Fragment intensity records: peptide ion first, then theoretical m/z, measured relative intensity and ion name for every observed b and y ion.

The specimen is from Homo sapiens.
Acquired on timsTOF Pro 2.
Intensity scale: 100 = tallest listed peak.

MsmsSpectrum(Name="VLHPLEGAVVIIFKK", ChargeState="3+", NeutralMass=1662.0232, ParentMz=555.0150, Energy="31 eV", mz=[275.208, 350.219, 374.260, 409.232, 422.276, 447.271, 535.360, 552.345, 560.355, 648.444, 689.398, 746.420, 747.513, 817.457, 916.525, 974.640, 1015.594, 1103.682, 1128.678], intensity=[60, 54, 33, 38, 49, 51, 87, 45, 98, 96, 73, 12, 56, 56, 100, 13, 12, 59, 28], annotation=["y2", "b3", "y6++", "b8++", "y3", "b4", "y4", "y10++", "b5", "y5", "b6", "b7", "y6", "b8", "b9", "y9", "b10", "y10", "b11"])

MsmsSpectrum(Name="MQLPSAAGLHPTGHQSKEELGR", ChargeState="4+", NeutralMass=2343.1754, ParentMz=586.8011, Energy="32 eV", mz=[260.106, 345.224, 373.190, 409.722, 473.751, 474.267, 570.791, 603.310, 669.842, 731.405, 818.437, 858.942, 894.461, 937.977, 946.495, 986.503, 1241.623, 1338.676], intensity=[83, 57, 78, 12, 70, 87, 100, 57, 56, 78, 66, 17, 67, 66, 66, 51, 16, 33], annotation=["b2", "y3", "b3", "y7++", "y8++", "y4", "y10++", "y5", "y12++", "y6", "y7", "y16++", "y17++", "y18++", "y8", "y19++", "y11", "y12"])

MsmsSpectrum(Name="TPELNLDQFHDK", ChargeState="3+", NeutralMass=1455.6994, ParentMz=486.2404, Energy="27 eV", mz=[328.150, 395.180, 399.199, 441.234, 451.722, 546.267, 565.285, 668.361, 674.326, 789.353, 1129.564], intensity=[36, 84, 53, 82, 67, 29, 63, 57, 100, 29, 37], annotation=["b3", "y6++", "y3", "b4", "y7++", "y4", "y9++", "b6", "y5", "y6", "y9"])

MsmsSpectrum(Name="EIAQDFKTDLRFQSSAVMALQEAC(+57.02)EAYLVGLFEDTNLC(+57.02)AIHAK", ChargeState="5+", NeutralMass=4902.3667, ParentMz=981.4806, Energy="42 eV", mz=[442.230, 468.293, 539.330, 557.257, 636.306, 699.361, 704.325, 709.840, 766.382, 794.893, 812.445, 840.423, 844.427, 919.458, 926.488, 968.992, 1018.020, 1027.535, 1034.512, 1048.495, 1070.031, 1082.541, 1126.573, 1142.562, 1161.579, 1162.556, 1198.075, 1262.596, 1271.605, 1383.167, 1418.673, 1464.748, 1470.697, 1588.779], intensity=[16, 98, 38, 33, 40, 84, 52, 60, 84, 19, 19, 100, 41, 68, 17, 48, 35, 89, 19, 16, 60, 81, 17, 81, 41, 33, 75, 75, 19, 38, 59, 16, 56, 56], annotation=["b4", "y4", "y5", "b5", "y11++", "y6", "b6", "y12++", "y13++", "y14++", "y7", "b14++", "y15++", "b16++", "y8", "b17++", "y18++", "y9", "b18++", "b9", "b19++", "y19++", "b20++", "y10", "b10", "y20++", "y21++", "y22++", "y11", "y24++", "y12", "b12", "b26++", "y14"])

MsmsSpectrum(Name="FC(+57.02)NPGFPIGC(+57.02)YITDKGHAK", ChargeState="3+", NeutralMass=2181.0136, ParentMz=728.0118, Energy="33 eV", mz=[308.106, 422.149, 540.325, 576.224, 625.303, 655.352, 681.845, 723.292, 730.372, 756.400, 832.417, 869.484, 880.943, 937.965, 1032.547, 1249.599, 1459.736, 1663.826], intensity=[35, 100, 41, 16, 29, 58, 49, 51, 100, 45, 41, 33, 74, 51, 30, 74, 46, 41], annotation=["b2", "b3", "y5", "b5", "y11++", "y6", "y12++", "b6", "y13++", "y7", "y15++", "y8", "y16++", "y17++", "y9", "y11", "y13", "y15"])

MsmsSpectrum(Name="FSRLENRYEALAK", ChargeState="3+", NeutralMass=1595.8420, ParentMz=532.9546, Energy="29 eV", mz=[218.150, 391.209, 452.243, 482.764, 504.293, 531.314, 533.775, 547.285, 598.296, 603.828, 633.336, 633.815, 690.357, 694.377, 725.875, 747.378], intensity=[21, 55, 12, 10, 23, 29, 21, 30, 88, 28, 54, 43, 42, 72, 15, 100], annotation=["y2", "b3", "b7++", "y8++", "b4", "y5", "b8++", "y9++", "b9++", "y10++", "b5", "b10++", "b11++", "y6", "b12++", "b6"])